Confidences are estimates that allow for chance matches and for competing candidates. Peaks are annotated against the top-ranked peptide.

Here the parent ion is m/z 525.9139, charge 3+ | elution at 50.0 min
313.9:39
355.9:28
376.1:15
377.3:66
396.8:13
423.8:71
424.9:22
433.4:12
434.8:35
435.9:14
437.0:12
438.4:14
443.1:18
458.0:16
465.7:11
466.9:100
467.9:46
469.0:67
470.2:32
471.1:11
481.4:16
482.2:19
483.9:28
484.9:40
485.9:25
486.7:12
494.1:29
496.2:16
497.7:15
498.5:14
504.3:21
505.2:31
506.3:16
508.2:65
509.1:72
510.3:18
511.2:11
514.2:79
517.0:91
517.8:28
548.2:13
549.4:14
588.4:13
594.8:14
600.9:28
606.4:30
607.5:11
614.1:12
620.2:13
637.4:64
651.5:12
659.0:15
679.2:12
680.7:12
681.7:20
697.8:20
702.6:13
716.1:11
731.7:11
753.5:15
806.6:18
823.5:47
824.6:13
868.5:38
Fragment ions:
377.3 → b6++
637.4 → y5
823.5 → y7
868.5 → b7
434.8 → b7++
606.4 → b5
600.9 → b10++
376.1 → y3
753.5 → b6
588.4 → b5-H2O
824.6 → y7 iso1
651.5 → b11++
607.5 → b5 iso1
Match: LMTM(ox)LM(ox)DANFTQK
Reliability: 40%
Could also be: LM(ox)TMLM(ox)DANFTQK, 40%; LM(ox)TM(ox)LMDANFTQK, 10%
These differ only in where the modification sits.
Protein match: PTS system, fructose-specific IIC component (SAMN02745229_00588, A0A1M5TQ28)
Residues: 120-132

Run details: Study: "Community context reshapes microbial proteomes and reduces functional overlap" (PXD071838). Seven gut bacterial species were grown in YCFA medium with wheat straw fiber or fructose as single cultures, pairwise cultures and four-member consortia to test how community partners reshape each species' proteome. Cell pellets and culture supernatants were profiled by GeLC-MS/MS or fractionated shotgun proteomics. Pellets sonicated, supernatant proteins enriched with StrataClean beads; SDS-PAGE lanes cut and in-gel digested (pairwise pellets: S-Trap plus basic pH RP fractionation). C18 nanoLC 100 min gradient, CID on LTQ Orbitrap, Orbitrap Velos Pro or Orbitrap Elite. Peptides were generated by digestion with trypsin. How were the ions fragmented? By CID. The fragment scans are low resolution (about ±0.5 m/z).